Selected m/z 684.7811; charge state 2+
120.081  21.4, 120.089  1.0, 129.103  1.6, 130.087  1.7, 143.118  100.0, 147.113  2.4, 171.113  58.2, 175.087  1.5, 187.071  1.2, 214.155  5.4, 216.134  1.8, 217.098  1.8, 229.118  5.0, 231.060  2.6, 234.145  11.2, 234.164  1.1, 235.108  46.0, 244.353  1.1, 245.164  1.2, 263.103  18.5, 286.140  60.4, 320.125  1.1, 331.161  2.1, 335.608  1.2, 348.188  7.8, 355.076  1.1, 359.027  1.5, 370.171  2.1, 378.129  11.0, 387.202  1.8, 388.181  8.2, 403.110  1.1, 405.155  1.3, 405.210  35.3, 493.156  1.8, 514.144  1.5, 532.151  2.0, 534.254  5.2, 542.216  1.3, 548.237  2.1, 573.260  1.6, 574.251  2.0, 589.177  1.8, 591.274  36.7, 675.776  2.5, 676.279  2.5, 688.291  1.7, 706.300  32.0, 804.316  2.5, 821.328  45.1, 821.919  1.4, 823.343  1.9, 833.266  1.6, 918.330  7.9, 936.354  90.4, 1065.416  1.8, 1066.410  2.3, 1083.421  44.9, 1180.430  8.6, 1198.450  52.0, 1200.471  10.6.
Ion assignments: 147.113 = y1 +K; 234.145 = y2 +S; 348.188 = y3 +N; 405.210 = y4 +G; 534.254 = y5 +E; 591.274 = y6 +G; 706.300 = y7 +D; 821.328 = y8 +D; 936.354 = y9 +D; 1083.421 = y10 +F; 542.216 = y10(2+); 1198.450 = y11 +D; 171.113 = b2 +GL; 286.140 = b3 +D; 548.237 = b5 +FD; 129.103 = y1-H2O; 130.087 = y1-NH3; 216.134 = y2-H2O; 331.161 = y3-NH3; 387.202 = y4-H2O; 388.181 = y4-NH3; 573.260 = y6-H2O; 574.251 = y6-NH3; 688.291 = y7-H2O; 1065.416 = y10-H2O; 1180.430 = y11-H2O; 143.118 = a2; 675.776 = p-H2O(2+); 187.071 = int GE; 229.118 = int LD; 231.060 = int DD; 235.108 = int DF-CO; 263.103 = int DF; 378.129 = int DFD; 403.110 = int DDDG; 493.156 = int DFDD; 120.081 = F immonium; 676.279 = p-H2O(2+) isotope; 1066.410 = y10-H2O isotope
Shortlist:
* GLDFDDDGEGNSK | 99%
PTMs: none | Calculated monoisotopic mass: 1367.5477 Da | Intensity explained: 93% | Observed mass: 1367.548 Da

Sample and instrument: The biological material was derived from Homo sapiens. How were the ions fragmented? By HCD.